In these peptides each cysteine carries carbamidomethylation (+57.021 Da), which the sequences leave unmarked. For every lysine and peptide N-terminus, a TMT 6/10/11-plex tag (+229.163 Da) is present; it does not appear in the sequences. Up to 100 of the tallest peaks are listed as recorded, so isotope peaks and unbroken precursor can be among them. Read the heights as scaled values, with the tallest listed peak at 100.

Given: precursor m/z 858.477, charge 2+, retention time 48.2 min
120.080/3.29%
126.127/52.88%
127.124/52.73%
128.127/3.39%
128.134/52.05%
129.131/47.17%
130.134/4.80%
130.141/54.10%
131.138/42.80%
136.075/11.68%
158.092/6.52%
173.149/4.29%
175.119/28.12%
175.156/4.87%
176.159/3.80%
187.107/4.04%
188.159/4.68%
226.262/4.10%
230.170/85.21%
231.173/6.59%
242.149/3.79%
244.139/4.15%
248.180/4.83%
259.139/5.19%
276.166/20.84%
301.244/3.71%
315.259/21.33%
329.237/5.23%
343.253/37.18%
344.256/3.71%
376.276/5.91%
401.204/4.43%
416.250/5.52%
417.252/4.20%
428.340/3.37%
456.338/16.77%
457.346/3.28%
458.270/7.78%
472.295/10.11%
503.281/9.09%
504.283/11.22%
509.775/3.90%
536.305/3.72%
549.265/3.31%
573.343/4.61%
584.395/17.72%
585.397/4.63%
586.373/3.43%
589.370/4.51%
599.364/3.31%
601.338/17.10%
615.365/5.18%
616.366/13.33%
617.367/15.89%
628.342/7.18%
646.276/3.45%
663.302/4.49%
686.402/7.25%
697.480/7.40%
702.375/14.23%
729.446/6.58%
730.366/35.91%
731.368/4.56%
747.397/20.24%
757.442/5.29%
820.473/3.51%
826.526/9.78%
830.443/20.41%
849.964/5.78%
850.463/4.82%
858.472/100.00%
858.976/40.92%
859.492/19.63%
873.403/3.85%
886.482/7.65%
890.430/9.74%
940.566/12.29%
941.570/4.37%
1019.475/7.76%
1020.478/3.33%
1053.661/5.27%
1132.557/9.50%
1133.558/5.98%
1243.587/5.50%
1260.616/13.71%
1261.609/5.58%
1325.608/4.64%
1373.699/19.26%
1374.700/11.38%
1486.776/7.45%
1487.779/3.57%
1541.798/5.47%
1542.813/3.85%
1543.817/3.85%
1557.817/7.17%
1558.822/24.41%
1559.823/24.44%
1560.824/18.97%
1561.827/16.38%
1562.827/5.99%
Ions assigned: y1 (175.119), y2 (276.166), y5 (549.265), y6 (663.302), y8 (890.430), y9 (1019.475), y10 (1132.557), y11 (1260.616), y12 (1373.699), b1 (343.253), b2 (456.338), b3 (584.395), b4 (697.480), b5 (826.526), b6 (940.566), y1-NH3 (158.092), y2-NH3 (259.139), y6-NH3 (646.276), y8-NH3 (873.403), y11-NH3 (1243.587), a1 (315.259), a2 (428.340), parent-NH3(2+) (849.964), parent(2+) (858.472), whole tag (230.170), reporter ion (126.127), reporter ion (127.124), reporter ion (128.127), reporter ion (128.134), reporter ion (129.131), reporter ion (130.134), reporter ion (130.141), reporter ion (131.138), whole tag iso1 (231.173), b1 iso1 (344.256), b3 iso1 (585.397), parent-NH3(2+) iso1 (850.463), parent(2+) iso1 (858.976), b6 iso1 (941.570), y9 iso1 (1020.478), y10 iso1 (1133.558), y11 iso1 (1261.609), y12 iso1 (1374.700)
Possible identities:
1. LLQLENINSGETR (firm, 99%)
Share of listed intensity explained: 64%; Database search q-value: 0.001; From protein: Tyrosine-protein phosphatase non-receptor type 2 (PTPN2, P17706); Taxon: Homo sapiens; Observed mass: 1714.939 Da; Peptide ends: one end was not made by the enzyme; Order not shown by the fragments: S9-E11

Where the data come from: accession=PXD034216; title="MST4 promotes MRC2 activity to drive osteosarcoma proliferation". Biological source: Homo sapiens. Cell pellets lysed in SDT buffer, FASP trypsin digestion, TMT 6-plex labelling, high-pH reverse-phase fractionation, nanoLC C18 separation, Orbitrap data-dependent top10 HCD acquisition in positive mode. Peptides were generated by digestion with trypsin. Instrument: Orbitrap Fusion, HCD.